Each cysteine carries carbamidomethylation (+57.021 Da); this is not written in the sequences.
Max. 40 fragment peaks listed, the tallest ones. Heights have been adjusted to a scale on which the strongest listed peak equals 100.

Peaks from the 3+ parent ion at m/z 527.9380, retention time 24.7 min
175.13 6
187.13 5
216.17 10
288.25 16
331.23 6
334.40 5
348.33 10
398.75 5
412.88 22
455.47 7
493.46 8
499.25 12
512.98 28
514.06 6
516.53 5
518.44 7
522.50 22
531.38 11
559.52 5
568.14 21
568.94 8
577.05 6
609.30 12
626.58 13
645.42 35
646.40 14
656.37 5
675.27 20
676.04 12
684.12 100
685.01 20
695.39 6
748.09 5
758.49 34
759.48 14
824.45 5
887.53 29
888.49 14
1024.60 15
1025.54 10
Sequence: SKDVQHEINNEIR
Conf.: 99%
Modified residues: none
Formula: C65H108N22O24
Theoretical neutral mass: 1580.7907 Da
Matched intensity: 71%
Cleavages seen: 11 of 12
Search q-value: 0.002
Order not shown by the fragments: N10-E11
Peaks accounted for: y1 175.13; b2 216.17; y2 288.25; b3 331.23; b6++ 348.33; b7++ 412.88; y12+++ 499.25; y8++ 512.98; y4 531.38; y9++ 577.05; y10++ 626.58; y5 645.42; y5 M+1 646.40; y11++ 684.12; b6 695.39; y12++ 748.09; y6 758.49; y6 M+1 759.48; b7 824.45; y7 887.53; y7 M+1 888.49; y8 1024.60; y8 M+1 1025.54

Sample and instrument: The sample: organism: enrichment culture (Acetobacterium wieringae and Comamonas sp.); material: cells; medium: H2/bicarbonate minimal medium; treatment: isoprene; time: 10 days. Protein cleavage by trypsin. Precursors were fragmented using HCD; instrument: Orbitrap Fusion Lumos. Expect fragment mass errors of up to 0.5 m/z.